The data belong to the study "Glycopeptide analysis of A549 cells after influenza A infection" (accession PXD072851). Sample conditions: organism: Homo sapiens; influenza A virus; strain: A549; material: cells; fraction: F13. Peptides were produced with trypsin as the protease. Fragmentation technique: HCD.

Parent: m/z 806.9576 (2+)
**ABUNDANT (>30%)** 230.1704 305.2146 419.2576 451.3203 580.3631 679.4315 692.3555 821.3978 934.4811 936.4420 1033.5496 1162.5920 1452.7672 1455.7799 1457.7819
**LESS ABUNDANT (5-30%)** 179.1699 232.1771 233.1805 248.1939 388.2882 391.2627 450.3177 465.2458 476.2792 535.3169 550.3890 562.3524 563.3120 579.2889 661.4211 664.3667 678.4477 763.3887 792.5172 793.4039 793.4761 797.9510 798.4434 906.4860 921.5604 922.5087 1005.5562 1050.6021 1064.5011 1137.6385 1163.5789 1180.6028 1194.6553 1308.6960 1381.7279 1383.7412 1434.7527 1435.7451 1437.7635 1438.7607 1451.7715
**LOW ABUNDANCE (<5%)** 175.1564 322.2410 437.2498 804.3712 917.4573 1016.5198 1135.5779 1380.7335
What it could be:
* [+304.2071]-NGSEELVEK[+304.2071], probability 99%
PTMs: a TMTpro tag on the N-terminus and a TMTpro tag on K9
Elemental formula: C57[13C]14H119N13[15N]4O24
Theoretical neutral mass: 1611.8965 Da
Intensity explained: 55%
Bond coverage: 8 of 8
Taxon: Homo sapiens
Fragment ions: cleaved tag 305.2146, a1 391.2627, b1 419.2576, y1 451.3203, b2 476.2792, a3 535.3169, y2-H2O 562.3524, b3 563.3120, y2 580.3631, y3-H2O 661.4211, y3 679.4315, b4 692.3555, y4 792.5172, a5 793.4039, parent-H2O²⁺ 797.9510, parent-NH3²⁺ 798.4434, b5-NH3 804.3712, b5 821.3978, a6 906.4860, b6-NH3 917.4573, y5 921.5604, b6 934.4811, a7 1005.5562, b7-NH3 1016.5198, b7 1033.5496, y6 1050.6021, y7 1137.6385, b8 1162.5920, y8 1194.6553
Probably mixed in: [+304.2071]-C[+57.0215]NLEDQVK[+304.2071], charge 2, m/z 807.44; its peaks: y2 550.3890, b2 579.2889, y3 678.4477, y4 793.4761, b5 936.4420, b6 1064.5011